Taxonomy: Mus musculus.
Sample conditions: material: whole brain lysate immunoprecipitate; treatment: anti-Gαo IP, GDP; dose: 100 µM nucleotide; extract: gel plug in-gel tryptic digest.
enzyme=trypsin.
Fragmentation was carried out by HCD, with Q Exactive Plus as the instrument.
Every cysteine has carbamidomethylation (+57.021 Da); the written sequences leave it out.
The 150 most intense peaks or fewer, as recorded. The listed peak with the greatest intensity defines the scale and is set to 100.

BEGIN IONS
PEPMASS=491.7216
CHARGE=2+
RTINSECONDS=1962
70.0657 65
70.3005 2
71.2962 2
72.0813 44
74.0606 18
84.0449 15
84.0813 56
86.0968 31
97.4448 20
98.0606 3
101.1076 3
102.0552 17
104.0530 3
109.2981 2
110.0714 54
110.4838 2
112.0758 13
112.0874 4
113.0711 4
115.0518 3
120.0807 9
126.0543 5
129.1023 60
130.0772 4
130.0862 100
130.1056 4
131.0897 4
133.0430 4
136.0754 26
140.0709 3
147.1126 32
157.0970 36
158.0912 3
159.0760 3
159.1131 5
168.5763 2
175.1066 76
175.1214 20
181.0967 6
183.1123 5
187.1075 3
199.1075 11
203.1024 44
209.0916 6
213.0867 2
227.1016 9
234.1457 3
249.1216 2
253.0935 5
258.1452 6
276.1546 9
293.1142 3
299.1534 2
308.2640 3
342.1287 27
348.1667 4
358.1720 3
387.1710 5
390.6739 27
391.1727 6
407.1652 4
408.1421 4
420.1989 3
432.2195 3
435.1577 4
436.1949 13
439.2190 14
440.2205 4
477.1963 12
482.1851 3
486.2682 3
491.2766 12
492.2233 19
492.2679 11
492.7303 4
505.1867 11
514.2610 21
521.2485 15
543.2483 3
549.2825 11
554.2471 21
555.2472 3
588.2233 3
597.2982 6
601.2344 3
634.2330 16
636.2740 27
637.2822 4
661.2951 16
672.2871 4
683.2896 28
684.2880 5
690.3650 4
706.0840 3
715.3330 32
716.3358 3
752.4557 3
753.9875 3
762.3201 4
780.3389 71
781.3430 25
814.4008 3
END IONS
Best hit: TTPEDYEK (confidence 0.99)
Mods: none; Chemical formula: C42H63N9O18; Calculated mass: 981.4291 Da; Cleavages seen: 6 of 7; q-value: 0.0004; Protein match: NmrA-like family domain-containing protein 1 (Nmral1, Q8K2T1); Protein positions: 251-258; Measured neutral mass: 981.429 Da; Stretches of unproven order: none
Matched peaks: imm. P = 70.0657; a1 = 74.0606; imm. E-H2O = 84.0449; imm. K-NH3 = 84.0813; imm. K = 101.1076; imm. E = 102.0552; y1-H2O = 129.1023; y1-NH3 = 130.0862; y1-H2O 13C = 130.1056; y1-NH3 13C = 131.0897; imm. Y = 136.0754; y1 = 147.1126; a2 = 175.1066; internal TP-H2O = 181.0967; internal TP = 199.1075; b2 = 203.1024; internal PE-H2O = 209.0916; internal PE = 227.1016; y2-H2O = 258.1452; y2 = 276.1546; internal YE = 293.1142; internal PED = 342.1287; y6^2 = 390.6739; y6^2 13C = 391.1727; internal EDY = 408.1421; y3 = 439.2190; y3 13C = 440.2205; y4 = 554.2471; y4 13C = 555.2472; internal PEDYE = 634.2330; y5 = 683.2896; y5 13C = 684.2880; y6 = 780.3389; y6 13C = 781.3430